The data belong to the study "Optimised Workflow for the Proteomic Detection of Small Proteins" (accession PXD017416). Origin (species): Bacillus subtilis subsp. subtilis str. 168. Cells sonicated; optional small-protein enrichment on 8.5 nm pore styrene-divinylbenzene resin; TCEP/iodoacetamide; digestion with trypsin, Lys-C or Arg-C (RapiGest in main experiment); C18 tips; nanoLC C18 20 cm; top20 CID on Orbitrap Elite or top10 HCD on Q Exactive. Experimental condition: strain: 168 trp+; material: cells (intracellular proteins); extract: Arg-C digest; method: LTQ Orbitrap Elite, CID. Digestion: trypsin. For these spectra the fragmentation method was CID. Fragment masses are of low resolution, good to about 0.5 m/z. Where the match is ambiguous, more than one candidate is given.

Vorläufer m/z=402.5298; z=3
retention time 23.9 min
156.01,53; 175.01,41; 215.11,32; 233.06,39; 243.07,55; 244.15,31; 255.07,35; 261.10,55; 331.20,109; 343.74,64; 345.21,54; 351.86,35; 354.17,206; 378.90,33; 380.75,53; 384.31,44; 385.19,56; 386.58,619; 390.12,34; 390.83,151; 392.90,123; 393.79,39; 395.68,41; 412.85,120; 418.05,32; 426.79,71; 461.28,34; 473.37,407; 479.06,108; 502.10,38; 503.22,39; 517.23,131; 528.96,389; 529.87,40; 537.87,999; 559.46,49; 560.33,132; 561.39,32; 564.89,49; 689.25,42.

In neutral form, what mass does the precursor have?
1204.568 Da [(m/z − 1.00728) × 3].

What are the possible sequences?
MEKNWYVVH
ID confidence: very high, 99%

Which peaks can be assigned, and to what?
156.01 y1
233.06 a2
255.07 y2
261.10 b2
345.21 b5++
354.17 y3
426.79 b6++
473.37 y7++
503.22 b4
517.23 y4
528.96 y8-H2O++
537.87 y8++
689.25 b5

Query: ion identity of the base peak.
Ion: y8++. m/z: 537.87. Corresponds to the last 8 residues (EKNWYVVH), charge 2+.